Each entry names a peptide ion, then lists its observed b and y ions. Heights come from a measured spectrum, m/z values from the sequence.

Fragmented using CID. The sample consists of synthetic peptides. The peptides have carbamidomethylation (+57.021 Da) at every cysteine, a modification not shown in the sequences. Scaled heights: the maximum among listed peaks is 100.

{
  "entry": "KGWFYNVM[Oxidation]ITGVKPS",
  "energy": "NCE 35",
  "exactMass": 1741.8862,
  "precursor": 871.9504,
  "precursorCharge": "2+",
  "peaks": [[1412.703, 100, "b(12)"], [819.429, 29, "b(14)²⁺"], [1155.566, 19, "b(9)"], [1313.635, 18, "b(11)"], [1256.613, 16, "b(10)"], [331.198, 15, "y(3)"], [657.321, 14, "b(11)²⁺"], [1540.798, 13, "b(13)"], [1224.629, 13, "y(11)"], [848.455, 13, "y(8)"], [895.446, 12, "b(7)"], [1061.566, 12, "y(10)"], [706.855, 12, "b(12)²⁺"], [682.335, 11, "b(5)"], [588.335, 10, "y(6)"], [1042.481, 9, "b(8)"], [796.378, 9, "b(6)"], [519.271, 9, "b(4)"], [779.392, 8, "y(13)²⁺"], [770.903, 8, "b(13)²⁺"], [1614.798, 7, "y(14)"], [487.287, 6, "y(5)"], [701.419, 6, "y(7)"], [947.523, 6, "y(9)"], [1371.698, 6, "y(12)"], [578.286, 5, "b(9)²⁺"], [628.810, 5, "b(10)²⁺"], [372.203, 3, "b(3)"], [686.352, 3, "y(12)²⁺"], [1557.777, 2, "y(13)"], [430.266, 2, "y(4)"], [531.287, 2, "y(10)²⁺"], [448.227, 1, "b(7)²⁺"], [474.265, 1, "y(9)²⁺"], [351.213, 1, "y(7)²⁺"]]
}

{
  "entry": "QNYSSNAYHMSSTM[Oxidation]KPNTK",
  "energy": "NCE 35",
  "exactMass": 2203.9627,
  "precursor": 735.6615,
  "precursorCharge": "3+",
  "peaks": [[981.938, 100, "y(17)²⁺"], [900.406, 50, "y(16)²⁺"], [720.834, 43, "y(12)²⁺"], [813.374, 40, "y(14)²⁺"], [856.890, 40, "y(15)²⁺"], [756.353, 30, "y(13)²⁺"], [459.256, 29, "y(4)"], [639.302, 24, "y(11)²⁺"], [1009.498, 15, "y(9)"], [570.773, 14, "y(10)²⁺"], [505.253, 12, "y(9)²⁺"], [1140.539, 12, "y(10)"], [685.775, 11, "b(12)²⁺"], [642.259, 9, "b(11)²⁺"], [922.391, 8, "b(16)²⁺"], [922.466, 8, "y(8)"], [587.351, 8, "y(5)"], [835.434, 8, "y(7)"], [406.172, 7, "b(3)"], [1029.936, 7, "b(18)²⁺"], [979.412, 6, "b(17)²⁺"], [461.737, 5, "y(8)²⁺"], [243.109, 5, "b(2)"], [362.203, 4, "y(3)"], [533.223, 4, "b(9)²⁺"], [809.817, 4, "b(14)²⁺"], [1283.511, 3, "b(11)"], [493.204, 3, "b(4)"], [580.236, 2, "b(5)"], [928.380, 2, "b(8)"], [418.221, 1, "y(7)²⁺"], [1277.598, 1, "y(11)"], [230.132, 1, "y(4)²⁺"], [1065.438, 1, "b(9)"], [1196.479, 1, "b(10)"], [248.160, 1, "y(2)"], [1370.543, 1, "b(12)"], [765.316, 1, "b(7)"], [294.179, 1, "y(5)²⁺"]]
}

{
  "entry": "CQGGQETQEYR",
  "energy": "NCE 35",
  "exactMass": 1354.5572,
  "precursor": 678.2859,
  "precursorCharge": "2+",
  "peaks": [[1067.475, 100, "y(9)"], [696.331, 44, "y(5)"], [825.374, 41, "y(6)"], [660.241, 35, "b(6)"], [467.225, 30, "y(3)"], [595.283, 27, "y(4)"], [338.182, 24, "y(2)"], [1010.454, 24, "y(8)"], [289.096, 22, "b(2)"], [1018.389, 13, "b(9)"], [953.432, 13, "y(7)"], [531.198, 12, "b(5)"], [346.118, 11, "b(3)"], [889.347, 10, "b(8)"], [403.139, 7, "b(4)"], [598.271, 6, "y(10)²⁺"], [1181.453, 6, "b(10)"], [761.288, 5, "b(7)"], [534.241, 4, "y(9)²⁺"], [505.731, 1, "y(8)²⁺"], [477.220, 1, "y(7)²⁺"], [1195.534, 1, "y(10)"], [413.190, 1, "y(6)²⁺"]]
}

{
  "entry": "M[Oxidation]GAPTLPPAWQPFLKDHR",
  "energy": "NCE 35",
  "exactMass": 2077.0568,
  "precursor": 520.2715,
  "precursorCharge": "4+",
  "peaks": [[497.933, 100, "y(12)³⁺"], [587.286, 28, "b(6)"], [697.870, 17, "y(11)²⁺"], [746.396, 9, "y(12)²⁺"], [569.311, 5, "y(14)³⁺"], [601.662, 3, "y(15)³⁺"], [649.344, 2, "y(10)²⁺"], [613.825, 2, "y(9)²⁺"], [474.202, 2, "b(5)"], [312.178, 2, "y(2)"], [826.437, 1, "b(15)²⁺"], [276.101, 1, "b(3)"], [427.205, 1, "y(3)"], [684.339, 1, "b(7)"], [409.552, 1, "y(9)³⁺"], [205.064, 1, "b(2)"], [373.154, 1, "b(4)"], [644.348, 1, "y(17)³⁺"], [465.582, 1, "y(11)³⁺"], [433.232, 1, "y(10)³⁺"], [635.322, 1, "b(17)³⁺"], [625.341, 1, "y(16)³⁺"], [781.391, 1, "b(8)"], [535.628, 1, "y(13)³⁺"], [852.428, 1, "b(9)"], [408.230, 1, "y(6)²⁺"], [175.119, 1, "y(1)"], [347.526, 1, "y(8)³⁺"], [214.106, 1, "y(3)²⁺"], [853.462, 1, "y(14)²⁺"], [272.489, 1, "y(6)³⁺"], [278.154, 1, "y(4)²⁺"], [555.300, 1, "y(4)"], [304.840, 1, "y(7)³⁺"], [815.452, 1, "y(6)"], [223.466, 1, "y(5)³⁺"], [912.505, 1, "y(7)"], [520.785, 1, "y(8)²⁺"], [952.480, 1, "b(17)²⁺"], [937.507, 1, "y(16)²⁺"], [966.018, 1, "y(17)²⁺"]]
}

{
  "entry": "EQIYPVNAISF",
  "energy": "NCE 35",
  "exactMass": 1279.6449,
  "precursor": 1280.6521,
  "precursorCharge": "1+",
  "peaks": [[747.404, 100, "y(7)"], [1028.541, 91, "b(9)"], [910.467, 59, "y(8)"], [1115.573, 32, "b(10)"], [915.457, 31, "b(8)"], [730.377, 23, "b(6)"], [1023.551, 9, "y(9)"], [844.420, 7, "b(7)"], [534.256, 3, "b(4)"], [551.282, 2, "y(5)"], [631.309, 2, "b(5)"], [1151.609, 1, "y(10)"], [371.193, 1, "b(3)"], [650.351, 1, "y(6)"], [366.202, 1, "y(3)"]]
}

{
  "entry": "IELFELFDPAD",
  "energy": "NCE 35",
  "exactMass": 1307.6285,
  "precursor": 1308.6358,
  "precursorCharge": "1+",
  "peaks": [[1007.508, 100, "b(8)"], [1175.598, 45, "b(10)"], [892.482, 29, "b(7)"], [745.413, 23, "b(6)"], [632.329, 10, "b(5)"], [953.425, 5, "y(8)"], [503.286, 4, "b(4)"], [677.314, 4, "y(6)"], [1066.509, 4, "y(9)"], [1104.561, 3, "b(9)"], [806.357, 3, "y(7)"], [1195.552, 3, "y(10)"], [417.162, 1, "y(4)"], [564.230, 1, "y(5)"]]
}

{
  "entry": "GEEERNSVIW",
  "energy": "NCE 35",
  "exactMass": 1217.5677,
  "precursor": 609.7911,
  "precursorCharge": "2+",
  "peaks": [[1014.485, 100, "b(9)"], [901.401, 68, "b(8)"], [318.181, 40, "y(2)"], [507.746, 35, "b(9)²⁺"], [205.097, 29, "y(1)"], [601.258, 7, "b(5)"], [451.204, 6, "b(8)²⁺"], [802.333, 3, "b(7)"], [516.759, 3, "y(8)²⁺"], [715.301, 2, "b(6)"], [903.468, 2, "y(7)"], [774.426, 1, "y(6)"], [1032.511, 1, "y(8)"], [301.132, 1, "b(5)²⁺"], [417.250, 1, "y(3)"], [504.282, 1, "y(4)"], [316.114, 1, "b(3)"], [187.071, 1, "b(2)"], [445.157, 1, "b(4)"], [581.280, 1, "y(9)²⁺"], [401.670, 1, "b(7)²⁺"], [618.325, 1, "y(5)"], [452.238, 1, "y(7)²⁺"]]
}

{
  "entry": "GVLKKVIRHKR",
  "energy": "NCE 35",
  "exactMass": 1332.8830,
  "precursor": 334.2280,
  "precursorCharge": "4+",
  "peaks": [[393.272, 100, "y(9)³⁺"], [468.814, 18, "y(7)²⁺"], [355.233, 11, "y(5)²⁺"], [355.577, 11, "y(8)³⁺"], [270.180, 8, "y(6)³⁺"], [270.181, 8, "b(3)"], [404.767, 6, "y(6)²⁺"], [157.097, 3, "b(2)"], [426.294, 2, "y(10)³⁺"], [175.119, 2, "y(1)"], [298.691, 2, "y(4)²⁺"], [298.880, 2, "b(8)³⁺"], [532.862, 2, "y(8)²⁺"], [312.879, 2, "y(7)³⁺"], [313.223, 2, "b(6)²⁺"], [526.371, 1, "b(5)"], [220.640, 1, "y(3)²⁺"], [440.273, 1, "y(3)"], [344.566, 1, "b(9)³⁺"], [447.816, 1, "b(8)²⁺"], [303.214, 1, "y(2)"], [516.345, 1, "b(9)²⁺"], [398.276, 1, "b(4)"], [176.129, 1, "b(5)³⁺"], [237.158, 1, "y(5)³⁺"], [263.689, 1, "b(5)²⁺"], [152.111, 1, "y(2)²⁺"], [589.404, 1, "y(9)²⁺"], [199.463, 1, "y(4)³⁺"], [199.642, 1, "b(4)²⁺"], [738.524, 1, "b(7)"], [580.393, 1, "b(10)²⁺"], [625.440, 1, "b(6)"], [596.374, 1, "y(4)"]]
}

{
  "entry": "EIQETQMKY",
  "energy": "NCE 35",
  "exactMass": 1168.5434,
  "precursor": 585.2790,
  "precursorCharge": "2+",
  "peaks": [[799.365, 100, "y(6)"], [670.323, 99, "y(5)"], [310.176, 91, "y(2)"], [464.216, 84, "y(7)²⁺"], [860.382, 77, "b(7)"], [927.424, 71, "y(7)"], [441.217, 70, "y(3)"], [988.477, 65, "b(8)"], [569.275, 64, "y(4)"], [182.081, 59, "y(1)"], [494.742, 57, "b(8)²⁺"], [729.341, 19, "b(6)"], [601.283, 16, "b(5)"], [371.193, 15, "b(3)"], [243.134, 15, "b(2)"], [500.235, 10, "b(4)"], [520.758, 4, "y(8)²⁺"], [400.186, 1, "y(6)²⁺"], [1040.508, 1, "y(8)"], [285.141, 1, "y(4)²⁺"]]
}

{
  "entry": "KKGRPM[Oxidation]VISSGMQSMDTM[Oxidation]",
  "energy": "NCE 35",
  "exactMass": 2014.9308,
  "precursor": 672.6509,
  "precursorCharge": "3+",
  "peaks": [[875.426, 100, "b(16)²⁺"], [925.950, 90, "b(17)²⁺"], [817.912, 47, "b(15)²⁺"], [708.876, 43, "b(13)²⁺"], [644.847, 26, "b(12)²⁺"], [752.392, 19, "b(14)²⁺"], [267.101, 13, "y(2)"], [600.200, 12, "y(5)"], [463.784, 11, "b(8)²⁺"], [944.425, 9, "y(17)²⁺"], [579.327, 7, "b(11)²⁺"], [567.373, 7, "b(5)"], [382.128, 6, "y(3)"], [813.476, 6, "b(7)"], [728.259, 6, "y(6)"], [513.168, 5, "y(4)"], [859.299, 5, "y(7)"], [880.378, 5, "y(16)²⁺"], [507.300, 5, "b(9)²⁺"], [1090.385, 5, "y(10)"], [470.320, 4, "b(4)"], [714.408, 4, "b(6)"], [407.242, 3, "b(7)²⁺"], [851.867, 3, "y(15)²⁺"], [1003.353, 2, "y(9)"], [1013.592, 1, "b(9)"], [257.197, 1, "b(2)"], [284.190, 1, "b(5)²⁺"], [314.219, 1, "b(3)"], [235.664, 1, "b(4)²⁺"], [1203.469, 1, "y(11)"], [1100.625, 1, "b(10)"], [1302.537, 1, "y(12)"]]
}